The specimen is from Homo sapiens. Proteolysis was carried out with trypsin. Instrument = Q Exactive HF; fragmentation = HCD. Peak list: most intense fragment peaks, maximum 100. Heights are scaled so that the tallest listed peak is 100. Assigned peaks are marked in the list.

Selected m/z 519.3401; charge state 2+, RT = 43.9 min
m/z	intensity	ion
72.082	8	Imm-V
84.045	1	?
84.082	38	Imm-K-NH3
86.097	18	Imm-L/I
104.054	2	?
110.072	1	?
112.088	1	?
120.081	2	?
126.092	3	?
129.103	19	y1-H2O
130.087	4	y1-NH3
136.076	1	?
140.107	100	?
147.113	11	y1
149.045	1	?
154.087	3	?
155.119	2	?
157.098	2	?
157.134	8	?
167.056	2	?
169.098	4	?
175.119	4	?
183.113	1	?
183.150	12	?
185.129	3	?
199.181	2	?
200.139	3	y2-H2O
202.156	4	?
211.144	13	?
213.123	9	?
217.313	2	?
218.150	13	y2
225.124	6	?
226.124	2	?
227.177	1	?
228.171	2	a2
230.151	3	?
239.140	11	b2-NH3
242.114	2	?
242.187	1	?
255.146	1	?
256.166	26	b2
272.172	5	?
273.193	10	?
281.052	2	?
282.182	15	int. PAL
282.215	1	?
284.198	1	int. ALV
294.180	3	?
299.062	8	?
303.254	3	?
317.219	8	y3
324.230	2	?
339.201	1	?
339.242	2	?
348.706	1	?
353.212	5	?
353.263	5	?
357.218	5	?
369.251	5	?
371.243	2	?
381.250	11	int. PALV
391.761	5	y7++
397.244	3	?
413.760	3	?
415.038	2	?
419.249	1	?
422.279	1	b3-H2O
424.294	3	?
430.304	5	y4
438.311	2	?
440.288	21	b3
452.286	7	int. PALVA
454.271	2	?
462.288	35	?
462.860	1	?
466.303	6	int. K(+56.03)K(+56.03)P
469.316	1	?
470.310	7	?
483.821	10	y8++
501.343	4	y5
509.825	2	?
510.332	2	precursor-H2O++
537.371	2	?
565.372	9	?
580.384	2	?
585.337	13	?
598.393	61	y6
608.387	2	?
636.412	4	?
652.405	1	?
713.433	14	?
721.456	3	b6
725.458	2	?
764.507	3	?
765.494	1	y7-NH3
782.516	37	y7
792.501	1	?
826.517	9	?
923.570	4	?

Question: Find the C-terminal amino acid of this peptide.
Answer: K (lysine).

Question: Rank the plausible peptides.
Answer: {"AK(+56.03)K(+56.03)PALVAK": "fairly confident"}

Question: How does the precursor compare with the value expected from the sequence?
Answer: The error is +1.1 ppm relative to the theoretical m/z of 519.3395.

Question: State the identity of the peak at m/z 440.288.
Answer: m/z 440.288 = b3; the first 3 residues (AKK), charge 1+.